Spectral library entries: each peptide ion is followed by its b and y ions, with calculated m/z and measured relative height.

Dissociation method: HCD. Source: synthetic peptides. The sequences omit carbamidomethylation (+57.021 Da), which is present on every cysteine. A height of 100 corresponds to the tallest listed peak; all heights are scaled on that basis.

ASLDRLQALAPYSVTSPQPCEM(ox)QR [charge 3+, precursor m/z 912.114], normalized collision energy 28
175.119 4 y1
272.160 2 b3
303.178 2 y2
418.673 19 y6++
428.238 5 b8++
450.213 5 y3
484.780 6 b9++
520.298 10 b10++
531.229 39 y8++
543.289 3 b5
568.825 8 b11++
574.745 15 y9++
579.255 3 y4
650.356 5 b12++
693.872 8 b13++
718.319 4 y12++
743.407 3 b14++
784.431 12 b7
793.930 7 b15++
836.339 59 y6
848.377 13 y14++
855.468 12 b8
883.895 4 y15++
964.398 3 y7
968.552 34 b9
1039.589 100 b10
1061.450 81 y8
1148.482 29 y9
1249.530 27 y10
1299.706 8 b12
1348.598 5 y11
1386.738 6 b13
1435.630 7 y12
1485.806 10 b14
1586.854 4 b15
1673.886 7 b16
1898.997 3 b18

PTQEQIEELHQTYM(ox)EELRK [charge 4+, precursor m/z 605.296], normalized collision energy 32
147.113 67 y1
199.108 61 b2
327.166 32 b3
416.298 48 y3
456.209 55 b4
545.341 43 y4
584.267 100 b5
607.298 33 y9++
674.383 80 y5
675.827 81 y10++
697.352 30 b6
717.847 59 b12++
732.369 35 y11++
774.374 48 y18+++
796.891 66 y12++
821.419 44 y6
861.412 88 y13++
917.954 29 y14++
1046.504 42 y16++

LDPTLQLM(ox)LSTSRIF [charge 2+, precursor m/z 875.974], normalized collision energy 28
229.118 4 b2
279.170 2 y2
427.219 7 b4
435.271 5 y3
522.303 12 y4
540.303 12 b5
623.351 17 y5
662.868 2 y11++
668.361 12 b6
710.383 17 y6
736.893 9 b13++
761.919 100 y13++
781.445 8 b7
793.435 5 b14++
819.432 5 y14++
823.467 13 y7
928.481 5 b8
970.503 16 y8
1041.565 3 b9
1083.587 25 y9
1128.597 2 b10
1211.645 29 y10
1324.729 9 y11
1425.777 5 y12
1522.830 3 y13

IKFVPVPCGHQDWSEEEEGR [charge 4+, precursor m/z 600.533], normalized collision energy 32
175.119 8 y1
181.095 1 y3++
232.140 37 y2
242.186 13 b2
293.192 21 b5++
361.183 29 y3
389.255 12 b3
418.175 3 y7++
488.323 26 b4
490.226 53 y4
572.562 11 y14+++
585.376 39 b5
619.268 54 y5
632.337 6 b11++
684.444 22 b6
689.850 5 b12++
701.287 8 y11++
729.798 8 y12++
748.311 35 y6
782.890 6 b13++
809.813 17 y13++
826.406 7 b14++
835.343 30 y7
858.339 100 y14++
890.927 3 b15++
1021.422 14 y8
1136.449 10 y9
1264.508 10 y10
1458.588 3 y12

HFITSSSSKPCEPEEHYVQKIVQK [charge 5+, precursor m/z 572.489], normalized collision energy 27
147.113 14 y1
244.166 6 y4++
275.171 7 y2
285.135 46 b2
308.213 4 y5++
374.240 18 y3
381.561 9 y9+++
398.219 64 b3
411.529 4 b11+++
421.777 5 y7++
424.575 13 y10+++
487.324 17 y4
499.266 40 b4
499.940 71 y12+++
503.308 11 y8++
571.838 18 y9++
586.298 29 b5
615.419 8 y5
616.790 10 b11++
618.609 8 b16+++
628.649 67 y15+++
671.347 19 y16+++
681.311 34 b12++
700.358 36 y17+++
700.880 12 y11++
705.986 11 b18+++
729.369 100 y18+++
748.672 11 b19+++
749.407 72 y12++
758.379 94 y19+++
787.390 73 y20+++
794.359 10 b14++
821.072 12 y21+++
842.546 7 y7
847.394 7 b8
942.470 37 y15++

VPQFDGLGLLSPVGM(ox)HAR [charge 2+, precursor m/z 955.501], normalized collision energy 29
175.119 18 y1
197.128 18 b2
246.156 12 y2
325.187 24 b3
383.215 14 y3
472.255 17 b4
530.250 4 y4
587.272 65 y5
587.282 65 b5
644.304 6 b6
662.364 6 y13++
686.340 3 y6
719.877 4 y14++
757.388 29 b7
783.393 85 y7
793.411 14 y15++
814.409 12 b8
857.441 13 y16++
870.425 100 y8
905.967 97 y17++
927.493 29 b9
983.509 70 y9
1040.578 23 b10
1096.593 22 y10
1127.609 7 b11
1153.615 96 y11
1266.699 9 y12
1323.720 55 y13
1323.731 55 b13
1438.747 32 y14
1585.816 22 y15
1713.874 12 y16
1735.884 3 b17

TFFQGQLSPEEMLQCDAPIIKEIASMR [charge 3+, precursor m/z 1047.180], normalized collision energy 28
175.119 5 y1
249.123 37 b2
306.159 1 y2
393.191 4 y3
396.192 13 b3
464.229 6 y4
524.250 9 b4
577.313 4 y5
579.339 8 y10++
581.272 7 b5
614.858 7 y11++
672.371 2 y12++
706.355 8 y6
709.330 9 b6
752.387 5 y13++
816.416 6 y14++
822.414 13 b7
834.450 10 y7
872.958 8 y15++
909.446 10 b8
938.478 7 y16++
947.534 8 y8
1002.999 6 y17++
1067.521 2 y18++
1116.047 100 y19++
1157.671 20 y10
1159.563 87 y20++
1216.105 46 y21++
1217.593 12 b21++
1228.708 15 y11
1264.584 1 b11
1280.134 10 y22++
1308.645 53 y23++
1343.735 6 y12
1372.674 9 y24++
1374.175 3 b24++
1446.209 8 y25++
1503.766 8 y13
1631.824 6 y14
1744.908 2 y15

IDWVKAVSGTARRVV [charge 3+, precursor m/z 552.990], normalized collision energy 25
118.086 5 y1
229.118 19 b2
415.198 29 b3
423.251 6 y8++
472.785 9 y9++
508.304 51 y10++
514.266 10 b4
572.352 100 y11++
621.886 65 y12++
714.925 54 y13++
772.439 40 y14++

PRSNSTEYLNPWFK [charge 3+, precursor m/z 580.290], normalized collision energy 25
147.113 12 y1
254.161 4 b2
271.638 4 b5++
289.160 9 y4++
294.181 13 y2
322.162 8 b6++
346.182 6 y5++
386.683 37 b7++
402.724 6 y6++
455.236 11 b4
468.215 45 b8++
480.261 9 y3
484.255 15 y7++
524.757 14 b9++
542.268 22 b5
548.777 1 y8++
577.313 97 y4
581.778 18 b10++
599.301 4 y9++
630.304 5 b11++
643.316 25 b6
691.356 100 y5
723.344 3 b12++
772.358 99 b7
796.878 4 b13++
804.440 67 y6
821.405 2 y13++
935.422 55 b8
967.504 66 y7
1048.506 11 b9
1096.546 27 y8
1162.549 4 b10
1197.594 1 y9

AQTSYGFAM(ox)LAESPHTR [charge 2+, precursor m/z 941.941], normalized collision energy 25
175.119 18 y1
200.103 36 b2
276.167 18 y2
301.151 21 b3
388.183 11 b4
413.226 6 y3
510.278 97 y4
551.246 8 b5
597.310 84 y5
608.267 6 b6
638.311 5 y11++
666.822 19 y12++
726.353 59 y6
748.354 33 y13++
755.336 14 b7
791.870 36 y14++
797.390 72 y7
826.373 7 b8
842.393 87 y15++
906.423 8 y16++
973.408 12 b9
1057.510 46 y9
1086.492 16 b10
1128.547 75 y10
1157.530 10 b11
1275.615 27 y11
1286.572 20 b12
1332.636 100 y12
1373.604 18 b13
1495.700 28 y13
1582.732 22 y14
1607.716 8 b15
1683.780 23 y15
1708.764 6 b16

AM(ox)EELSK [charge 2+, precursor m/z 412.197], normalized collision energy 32
147.113 73 y1
219.080 32 b2
234.145 81 y2
347.229 47 y3
376.678 14 y6++
476.271 22 y4
605.314 100 y5